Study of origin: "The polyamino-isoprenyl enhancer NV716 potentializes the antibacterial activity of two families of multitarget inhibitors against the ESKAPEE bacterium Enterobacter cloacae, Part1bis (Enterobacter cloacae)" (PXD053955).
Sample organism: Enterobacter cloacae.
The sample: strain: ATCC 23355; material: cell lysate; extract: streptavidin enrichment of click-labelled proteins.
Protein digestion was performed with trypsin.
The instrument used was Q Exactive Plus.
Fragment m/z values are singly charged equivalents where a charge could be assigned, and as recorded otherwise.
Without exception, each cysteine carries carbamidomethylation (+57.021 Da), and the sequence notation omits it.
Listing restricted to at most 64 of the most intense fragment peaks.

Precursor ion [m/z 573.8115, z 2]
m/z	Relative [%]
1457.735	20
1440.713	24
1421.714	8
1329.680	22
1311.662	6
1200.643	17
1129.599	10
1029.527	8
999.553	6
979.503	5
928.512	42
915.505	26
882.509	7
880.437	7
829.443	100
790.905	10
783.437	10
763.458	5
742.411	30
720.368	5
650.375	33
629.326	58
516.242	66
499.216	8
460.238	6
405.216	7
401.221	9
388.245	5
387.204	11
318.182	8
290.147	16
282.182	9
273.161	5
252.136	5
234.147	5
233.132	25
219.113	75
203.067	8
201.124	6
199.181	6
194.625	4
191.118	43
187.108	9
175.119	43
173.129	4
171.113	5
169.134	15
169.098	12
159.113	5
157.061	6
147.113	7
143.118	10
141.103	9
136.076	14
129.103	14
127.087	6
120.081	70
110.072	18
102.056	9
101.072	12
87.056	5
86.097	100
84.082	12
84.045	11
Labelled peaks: 175.119 [y1 +R] | 290.147 [y2 +D] | 516.242 [y4 +PE] | 629.326 [y5 +L] | 742.411 [y6 +I] | 829.443 [y7 +S] | 928.512 [y8 +V] | 999.553 [y9 +A] | 219.113 [b2 +FA] | 318.182 [b3 +V] | 405.216 [b4 +S] | 499.216 [y4-17] | 387.204 [b4-18] | 191.118 [a2] | 143.118 [internal AV-28] | 159.113 [internal VS-28] | 169.098 [internal VS-18] | 171.113 [internal AV] | 173.129 [internal SI-28] | 187.108 [internal VS] | 201.124 [internal SI] | 84.045 [imm. E-18] | 86.097 [imm. L/I] | 102.056 [imm. E] | 120.081 [imm. F]
Candidate sequences: {"FAVSILPEDR": "fairly high, 85%", "FAVSLLPEDR": "very low, 10%"}
The I/L forms fit the peaks equally well.
Theoretical neutral mass: 1145.6081 Da | Explained intensity: 64% | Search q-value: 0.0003 | Order taken from the database: P7-E8